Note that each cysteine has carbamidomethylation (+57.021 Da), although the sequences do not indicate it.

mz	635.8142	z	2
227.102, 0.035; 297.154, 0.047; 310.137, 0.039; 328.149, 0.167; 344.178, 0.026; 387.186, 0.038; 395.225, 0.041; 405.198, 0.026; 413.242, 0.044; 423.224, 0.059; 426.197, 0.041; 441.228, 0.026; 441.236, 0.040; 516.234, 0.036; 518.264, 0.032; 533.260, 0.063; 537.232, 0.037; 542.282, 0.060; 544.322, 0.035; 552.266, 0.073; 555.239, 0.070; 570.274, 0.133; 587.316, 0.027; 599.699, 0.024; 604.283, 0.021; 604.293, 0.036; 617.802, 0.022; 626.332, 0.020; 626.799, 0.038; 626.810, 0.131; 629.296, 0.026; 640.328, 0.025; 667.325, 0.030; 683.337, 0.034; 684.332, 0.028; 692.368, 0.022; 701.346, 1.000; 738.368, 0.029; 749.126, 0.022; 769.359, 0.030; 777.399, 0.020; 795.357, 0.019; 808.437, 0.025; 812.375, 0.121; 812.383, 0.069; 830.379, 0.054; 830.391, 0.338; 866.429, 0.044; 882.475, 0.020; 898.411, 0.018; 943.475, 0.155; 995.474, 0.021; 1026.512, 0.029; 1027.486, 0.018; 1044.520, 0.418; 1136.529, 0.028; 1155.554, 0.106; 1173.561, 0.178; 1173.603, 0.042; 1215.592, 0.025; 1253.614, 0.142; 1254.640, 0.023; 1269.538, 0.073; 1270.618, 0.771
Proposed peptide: PETLEPAQEEK
How sure: 99%
PTMs: none | Formula: C54H87N13O22 | Monoisotopic mass: 1269.6089 Da | Intensity explained: 81% | Cleavages seen: 9 of 10 | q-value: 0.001 | Cleavage: one end was not made by the enzyme | Order taken from the database: E10-K11
Fragment ions: 701.35 = y6 | 1270.62 = precursor | 1044.52 = y9 | 830.39 = y7 | 1173.56 = y10 | 328.15 = b3 | 943.48 = y8 | 570.27 = b5 | 626.81 = precursor-H2O++ | 812.38 = y7-H2O | 1155.55 = y10-H2O | 552.27 = b5-H2O | 555.24 = int(PAQEE) | 533.26 = y4 | 542.28 = a5 | 423.22 = b4-H2O | 297.15 = int(PAQ) | 413.24 = a4 | 866.43 = b8 | 426.20 = int(EPAQ) | 441.24 = b4 | 310.14 = b3-H2O | 387.19 = y3-H2O | 516.23 = y4-NH3 | 604.29 = y5 | 227.10 = b2 | 683.34 = y6-H2O | 667.33 = b6 | 1026.51 = y9-H2O | 738.37 = b7 | 405.20 = y3 | 995.47 = b9 | 1027.49 = y9-NH3

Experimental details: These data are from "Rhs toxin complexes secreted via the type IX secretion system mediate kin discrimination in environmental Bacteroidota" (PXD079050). Organism(s): Chryseobacterium nematophagum. Conditions of this sample: material: culture supernatant (secreted proteins); time: overnight culture; extract: TCA precipitation. The protease used was trypsin. Spectra from timsTOF HT.